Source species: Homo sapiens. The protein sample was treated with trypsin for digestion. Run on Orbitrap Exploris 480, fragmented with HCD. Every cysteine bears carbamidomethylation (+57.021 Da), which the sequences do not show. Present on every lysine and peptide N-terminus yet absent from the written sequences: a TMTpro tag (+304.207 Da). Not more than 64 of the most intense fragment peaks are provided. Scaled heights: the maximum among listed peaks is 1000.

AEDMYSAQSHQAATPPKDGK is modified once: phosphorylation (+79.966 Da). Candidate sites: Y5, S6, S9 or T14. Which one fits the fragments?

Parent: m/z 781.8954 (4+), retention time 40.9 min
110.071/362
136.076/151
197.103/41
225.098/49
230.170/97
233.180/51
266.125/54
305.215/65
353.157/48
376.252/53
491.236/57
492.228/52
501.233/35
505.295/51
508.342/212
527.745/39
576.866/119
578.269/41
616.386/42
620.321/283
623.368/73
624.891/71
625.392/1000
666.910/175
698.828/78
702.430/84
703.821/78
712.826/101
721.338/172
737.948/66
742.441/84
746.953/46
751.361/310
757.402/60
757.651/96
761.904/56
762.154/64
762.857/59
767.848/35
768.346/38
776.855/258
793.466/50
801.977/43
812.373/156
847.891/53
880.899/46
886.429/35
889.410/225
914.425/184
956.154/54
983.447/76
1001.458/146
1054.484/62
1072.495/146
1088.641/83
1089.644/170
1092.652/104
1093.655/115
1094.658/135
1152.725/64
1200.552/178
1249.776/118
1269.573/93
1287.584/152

b11++ at 776.855, b12++ at 812.373 and b9 at 1287.584 can be explained by T14 but not by S9. There is a fit between b11++ at 776.855, b12++ at 812.373 and b8 at 1200.552 and T14, and none between b11++ at 776.855, b12++ at 812.373 and b8 at 1200.552 and S6. T14, not Y5, is consistent with b11++ at 776.855, b5 at 914.425 and b8 at 1200.552. The modification lies on T14, hence AEDMYSAQSHQAAT[Phospho]PPKDGK.

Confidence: 0.99
Matched peaks: 625.392 y6++, 110.071 H immonium, 751.361 b4, 620.321 b3, 776.855 b11++, 889.410 b14-H3PO4++, 508.342 y2, 914.425 b5, 1200.552 b8, 666.910 y7-H3PO4++, 812.373 b12++, 1287.584 b9, 136.076 Y immonium, 1001.458 b6, 1072.495 b7, 576.866 y5++, 1249.776 y6, 712.826 b10++, 757.651 precursor-H3PO4++++ M+1, 1269.573 b9-H2O, 702.430 y8-H3PO4++, 742.441 int. PPKD, 703.821 b10-H2O++, 983.447 b6-H2O, 623.368 y3, 737.948 y9-H3PO4++, 305.215 tag ion, 1152.725 y5, 1054.484 b7-H2O, 757.402 precursor-H3PO4++++, 266.125 int. HQ, 847.891 b13++, 376.252 b1, 505.295 b2, 225.098 int. SH, 353.157 int. QSH, 801.977 y10-H3PO4++, 616.386 y6-H2O++, 197.103 int. SH-CO, 768.346 b11-NH3++, 886.429 a5, 767.848 b11-H2O++